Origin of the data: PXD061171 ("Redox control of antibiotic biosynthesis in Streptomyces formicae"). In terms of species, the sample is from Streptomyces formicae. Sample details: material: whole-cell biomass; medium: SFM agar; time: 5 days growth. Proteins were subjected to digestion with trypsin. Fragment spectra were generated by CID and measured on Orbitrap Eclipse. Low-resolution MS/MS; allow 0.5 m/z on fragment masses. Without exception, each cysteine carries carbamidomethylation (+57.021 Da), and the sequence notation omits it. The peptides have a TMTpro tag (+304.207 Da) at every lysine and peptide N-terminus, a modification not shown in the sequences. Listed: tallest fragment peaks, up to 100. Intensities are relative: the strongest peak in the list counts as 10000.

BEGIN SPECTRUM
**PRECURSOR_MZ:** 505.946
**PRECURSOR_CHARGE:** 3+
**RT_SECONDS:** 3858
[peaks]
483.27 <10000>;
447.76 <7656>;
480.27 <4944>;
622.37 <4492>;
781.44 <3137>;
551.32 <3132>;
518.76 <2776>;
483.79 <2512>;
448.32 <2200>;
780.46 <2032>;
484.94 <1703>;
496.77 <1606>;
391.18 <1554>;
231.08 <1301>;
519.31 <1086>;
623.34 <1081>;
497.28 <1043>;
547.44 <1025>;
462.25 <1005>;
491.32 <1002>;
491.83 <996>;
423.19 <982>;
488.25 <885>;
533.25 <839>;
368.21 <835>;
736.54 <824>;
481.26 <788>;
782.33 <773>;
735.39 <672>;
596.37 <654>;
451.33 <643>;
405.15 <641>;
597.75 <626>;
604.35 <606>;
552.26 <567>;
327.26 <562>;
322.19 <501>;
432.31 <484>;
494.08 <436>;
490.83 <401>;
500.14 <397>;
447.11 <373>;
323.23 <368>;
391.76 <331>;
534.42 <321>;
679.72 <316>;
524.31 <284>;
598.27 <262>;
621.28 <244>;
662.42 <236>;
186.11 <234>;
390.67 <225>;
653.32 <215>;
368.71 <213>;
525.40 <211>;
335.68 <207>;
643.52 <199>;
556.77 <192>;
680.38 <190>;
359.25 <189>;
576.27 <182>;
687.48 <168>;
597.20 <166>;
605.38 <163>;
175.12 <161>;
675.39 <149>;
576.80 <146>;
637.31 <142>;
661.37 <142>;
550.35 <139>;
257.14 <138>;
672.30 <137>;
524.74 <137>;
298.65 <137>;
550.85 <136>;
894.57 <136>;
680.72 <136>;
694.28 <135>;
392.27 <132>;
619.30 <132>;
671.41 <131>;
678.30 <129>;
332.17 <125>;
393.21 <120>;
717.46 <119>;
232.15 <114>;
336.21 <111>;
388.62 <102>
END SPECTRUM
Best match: GYAGQIAAGTFR (confidence 99%)
Calculated monoisotopic mass: 1514.8166 Da; Intensity explained: 66%; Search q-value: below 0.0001; Neutral mass: 1514.816 Da
Ions assigned: 322.19 = y2, 368.21 = y7++, 391.18 = b5++, 405.15 = y3-H2O, 423.19 = y3, 432.31 = y8++, 447.76 = b6++, 462.25 = y4-H2O, 480.27 = y4, 481.26 = y4 iso1, 483.27 = b7++, 497.28 = a2, 518.76 = b8++, 533.25 = y5-H2O, 534.42 = y5-H2O iso1, 547.44 = b9++, 551.32 = y5, 552.26 = y5 iso1, 596.37 = b3, 597.20 = b3 iso1, 604.35 = y6-H2O, 605.38 = y6-H2O iso1, 622.37 = y6, 623.34 = y6 iso1, 653.32 = b4, 662.42 = b11-H2O++, 735.39 = y7, 781.44 = b5, 782.33 = b5 iso1